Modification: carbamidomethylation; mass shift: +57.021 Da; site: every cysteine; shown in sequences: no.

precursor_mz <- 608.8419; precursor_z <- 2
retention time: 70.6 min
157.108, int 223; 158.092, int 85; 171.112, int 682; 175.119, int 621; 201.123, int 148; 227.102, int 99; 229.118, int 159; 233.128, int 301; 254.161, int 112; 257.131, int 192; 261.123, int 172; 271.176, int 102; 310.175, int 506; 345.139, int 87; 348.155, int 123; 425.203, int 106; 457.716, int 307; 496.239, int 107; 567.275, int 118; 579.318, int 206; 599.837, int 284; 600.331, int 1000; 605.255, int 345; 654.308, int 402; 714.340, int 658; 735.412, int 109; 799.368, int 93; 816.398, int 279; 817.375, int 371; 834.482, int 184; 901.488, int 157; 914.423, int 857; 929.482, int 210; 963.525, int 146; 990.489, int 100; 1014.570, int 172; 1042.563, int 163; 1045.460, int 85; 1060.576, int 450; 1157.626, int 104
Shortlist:
#1 RPEVYGNLLR | 0.99
Modifications: none
Calculated monoisotopic mass: 1215.6724 Da
Precursor mass error: -2.6 ppm
Bond coverage: 7 of 9
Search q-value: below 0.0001
From protein: Phosphoenolpyruvate carboxykinase (ATP) (pckA, Q5LVJ2)
Residues: 407-416
Protein's organism: Ruegeria pomeroyi
Neutral mass: 1215.669 Da
Order not shown by the fragments: Y5-N7
Explained peaks: 175.119 -> y1 +R; 735.412 -> y6; 834.482 -> y7 +V; 963.525 -> y8 +E; 1060.576 -> y9 +P; 254.161 -> b2 +RP; 816.398 -> b7; 929.482 -> b8 +L; 1042.563 -> b9 +L; 157.108 -> y1-H2O; 158.092 -> y1-NH3; 271.176 -> y2-NH3; 799.368 -> b7-NH3; 901.488 -> a8; 1014.570 -> a9; 599.837 -> parent-H2O²⁺; 600.331 -> parent-NH3²⁺
Looks chimeric with: VAMPYSAADYK (2+), giving 171.112 -> b2; 310.175 -> y2; 425.203 -> y3; 496.239 -> y4; 567.275 -> y5; 654.308 -> y6; 817.375 -> y7; 914.423 -> y8; 1045.460 -> y9

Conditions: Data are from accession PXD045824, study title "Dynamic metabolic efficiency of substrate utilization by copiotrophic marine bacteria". Species in the dataset: Alteromonas macleodii and Ruegeria pomeroyi DSS-3. Recorded for this sample: strain: DSS-3; material: cells; medium: acetate. The digestion used trypsin. MS instrument: Orbitrap Fusion.